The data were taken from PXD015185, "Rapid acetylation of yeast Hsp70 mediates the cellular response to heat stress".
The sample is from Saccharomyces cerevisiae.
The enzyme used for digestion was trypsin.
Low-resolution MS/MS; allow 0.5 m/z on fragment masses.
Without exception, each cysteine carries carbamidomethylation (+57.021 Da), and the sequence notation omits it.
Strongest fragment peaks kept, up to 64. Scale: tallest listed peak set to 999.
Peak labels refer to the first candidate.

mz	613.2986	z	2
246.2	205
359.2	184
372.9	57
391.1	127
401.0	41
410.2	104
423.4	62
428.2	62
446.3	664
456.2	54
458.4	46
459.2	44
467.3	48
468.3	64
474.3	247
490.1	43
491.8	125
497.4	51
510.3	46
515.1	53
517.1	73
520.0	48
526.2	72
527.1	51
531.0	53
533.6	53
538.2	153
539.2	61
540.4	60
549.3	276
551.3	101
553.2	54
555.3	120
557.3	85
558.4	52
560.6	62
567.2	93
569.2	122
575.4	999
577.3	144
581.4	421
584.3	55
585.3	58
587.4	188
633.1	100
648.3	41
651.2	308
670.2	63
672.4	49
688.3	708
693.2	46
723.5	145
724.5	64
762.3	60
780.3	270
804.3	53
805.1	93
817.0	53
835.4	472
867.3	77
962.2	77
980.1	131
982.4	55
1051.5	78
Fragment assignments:
246.2	y2 +AR
359.2	y3 +L
446.3	y4 +S
575.4	y5 +E
688.3	y6 +I
835.4	y7 +F
982.4	y8 +M(ox)
491.8	y8(2+)
549.3	y9(2+) +D
391.1	b4
538.2	b5 +F
651.2	b6 +I
780.3	b7 +E
867.3	b8 +S
980.1	b9 +L
1051.5	b10 +A
428.2	y4-18
557.3	y5-18
520.0	b5-18
633.1	b6-18
762.3	b7-18
962.2	b9-18
539.2	b5 M+1
Putative peptide: GADM(ox)FIESLAR, probability 99%
Modifications: oxidation on M4
Molecular formula: C52H84N14O18S
Calculated monoisotopic mass: 1224.5809 Da
Matched intensity: 61%
Bond coverage: 9 of 10
From protein: Glycogen [starch] synthase isoform 1 (GSY1, P23337)
Organism: Saccharomyces cerevisiae
Order not shown by the fragments: G1-A2